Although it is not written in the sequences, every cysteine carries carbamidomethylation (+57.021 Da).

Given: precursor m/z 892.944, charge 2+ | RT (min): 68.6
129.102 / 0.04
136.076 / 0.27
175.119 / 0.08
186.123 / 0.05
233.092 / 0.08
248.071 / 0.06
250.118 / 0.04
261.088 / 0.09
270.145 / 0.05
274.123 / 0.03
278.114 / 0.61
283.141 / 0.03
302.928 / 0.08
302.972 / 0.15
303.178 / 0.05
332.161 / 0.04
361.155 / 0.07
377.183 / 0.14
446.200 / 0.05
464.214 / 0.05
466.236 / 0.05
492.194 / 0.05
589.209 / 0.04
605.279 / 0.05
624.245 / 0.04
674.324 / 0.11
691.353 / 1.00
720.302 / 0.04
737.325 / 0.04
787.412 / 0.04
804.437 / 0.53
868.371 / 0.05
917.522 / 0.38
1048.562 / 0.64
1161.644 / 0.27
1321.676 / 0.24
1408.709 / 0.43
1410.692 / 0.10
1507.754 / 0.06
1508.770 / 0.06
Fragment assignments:
  136.076 Y immonium
  175.119 y1
  248.071 SC internal
  250.118 a2
  261.088 b2-NH3
  274.123 CI internal
  278.114 b2
  303.178 y2
  361.155 SCI internal
  377.183 b3
  446.200 b4-H2O
  464.214 b4
  492.194 SCIM internal
  624.245 b5
  674.324 y5-NH3
  691.353 y5
  720.302 b6-NH3
  737.325 b6
  787.412 y6-NH3
  804.437 y6
  868.371 b7
  917.522 y7
  1048.562 y8
  1161.644 y9
  1321.676 y10
  1408.709 y11
Interpretation: YNVSCIMILPQYQR
Chance of being right: 0.99
Competing matches: none close
Chemical formula: C79H125N21O22S2 | Calculated monoisotopic mass: 1783.8749 Da | Explained intensity: 86% | Species: Homo sapiens | Order taken from the database: Y1-N2, P10-Y12

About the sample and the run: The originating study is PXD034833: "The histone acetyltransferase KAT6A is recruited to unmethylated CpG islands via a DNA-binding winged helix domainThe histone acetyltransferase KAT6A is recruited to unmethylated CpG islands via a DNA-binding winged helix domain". Origin (species): Homo sapiens. Digestion: trypsin. Mass spectrometer Q Exactive HF, fragmentation HCD.